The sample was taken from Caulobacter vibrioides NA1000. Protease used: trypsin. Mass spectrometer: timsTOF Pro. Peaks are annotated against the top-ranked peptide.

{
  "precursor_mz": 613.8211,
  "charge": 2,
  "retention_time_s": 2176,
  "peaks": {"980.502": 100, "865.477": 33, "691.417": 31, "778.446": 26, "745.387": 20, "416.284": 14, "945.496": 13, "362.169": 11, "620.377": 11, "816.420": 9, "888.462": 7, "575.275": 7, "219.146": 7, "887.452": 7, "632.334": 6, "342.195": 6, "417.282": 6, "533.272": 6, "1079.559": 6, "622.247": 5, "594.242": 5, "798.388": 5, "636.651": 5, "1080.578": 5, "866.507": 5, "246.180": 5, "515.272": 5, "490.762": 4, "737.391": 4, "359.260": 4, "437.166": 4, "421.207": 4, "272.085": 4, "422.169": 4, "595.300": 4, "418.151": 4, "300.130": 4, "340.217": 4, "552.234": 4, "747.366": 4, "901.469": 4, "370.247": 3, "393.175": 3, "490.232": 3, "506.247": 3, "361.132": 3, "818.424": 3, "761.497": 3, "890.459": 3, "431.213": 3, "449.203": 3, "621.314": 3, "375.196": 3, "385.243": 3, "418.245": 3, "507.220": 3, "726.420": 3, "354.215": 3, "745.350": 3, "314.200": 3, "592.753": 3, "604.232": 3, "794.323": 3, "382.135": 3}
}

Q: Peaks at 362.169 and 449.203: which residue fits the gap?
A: A residue mass of 87.032, that of serine (S), matches the observed gap of 87.034.

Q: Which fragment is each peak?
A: 246.180 = y2 +VK, 359.260 = y3 +L, 416.284 = y4 +G, 620.377 = y6 +GF, 691.417 = y7 +A, 778.446 = y8 +S, 865.477 = y9 +S, 980.502 = y10 +D, 490.762 = y10++, 1079.559 = y11 +V, 362.169 = b3 +FVD, 449.203 = b4 +S, 219.146 = a2, 421.207 = a4, 361.132 = int DSSA

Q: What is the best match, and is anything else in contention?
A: FVDSSAGFGLVK - almost certain

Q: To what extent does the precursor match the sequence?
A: By calculation the m/z is 613.8244, which means an error of -5.4 ppm.

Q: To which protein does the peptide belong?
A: Deoxyhypusine synthase-like protein (CC_0359, Q9AB72), residues 218 to 229.

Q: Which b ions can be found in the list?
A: b3 and b4.

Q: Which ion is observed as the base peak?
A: You are looking at y10 at m/z 980.502, which corresponds to the last 10 residues (DSSAGFGLVK), charge 1+.